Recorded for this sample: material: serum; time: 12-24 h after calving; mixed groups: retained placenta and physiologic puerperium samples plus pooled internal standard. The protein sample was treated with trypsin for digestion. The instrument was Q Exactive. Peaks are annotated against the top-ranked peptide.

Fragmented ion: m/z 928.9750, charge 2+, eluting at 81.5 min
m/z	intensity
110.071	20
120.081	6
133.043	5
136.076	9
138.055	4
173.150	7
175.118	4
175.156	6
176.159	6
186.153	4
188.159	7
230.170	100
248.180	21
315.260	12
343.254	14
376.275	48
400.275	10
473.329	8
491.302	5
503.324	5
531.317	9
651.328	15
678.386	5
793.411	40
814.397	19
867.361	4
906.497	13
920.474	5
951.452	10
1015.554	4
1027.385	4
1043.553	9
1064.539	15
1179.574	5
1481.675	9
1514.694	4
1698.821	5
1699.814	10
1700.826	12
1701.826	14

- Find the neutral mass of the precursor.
  Evaluating 2 × (m/z − 1.00728) gives 1855.935 Da.

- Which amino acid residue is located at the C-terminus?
  Lysine (K)

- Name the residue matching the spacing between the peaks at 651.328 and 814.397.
  A difference of 163.069 is observed; it matches tyrosine (Y), residue mass 163.063.

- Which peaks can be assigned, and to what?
  110.07 (imm(H)), 120.08 (imm(F)), 133.04 (imm(C(cam))), 136.08 (imm(Y)), 230.17 (cleaved tag), 315.26 (a1), 343.25 (b1), 376.28 (y1), 400.28 (b2), 491.30 (y2), 503.32 (a3), 531.32 (b3), 651.33 (y3), 678.39 (b4), 793.41 (b5), 814.40 (y4), 906.50 (b6), 951.45 (y5), 1015.55 (a7), 1043.55 (b7), 1064.54 (y6), 1179.57 (y7), 1481.68 (b10), 1514.69 (y10)

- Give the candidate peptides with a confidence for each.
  {"(tmt)-LGMFDLHYC(cam)DK(tmt)": "near certain"}

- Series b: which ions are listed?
  b1, b2, b3, b4, b5, b6, b7 and b10.

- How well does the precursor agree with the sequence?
  The theoretical m/z is 928.9756, which gives an error of -0.7 ppm.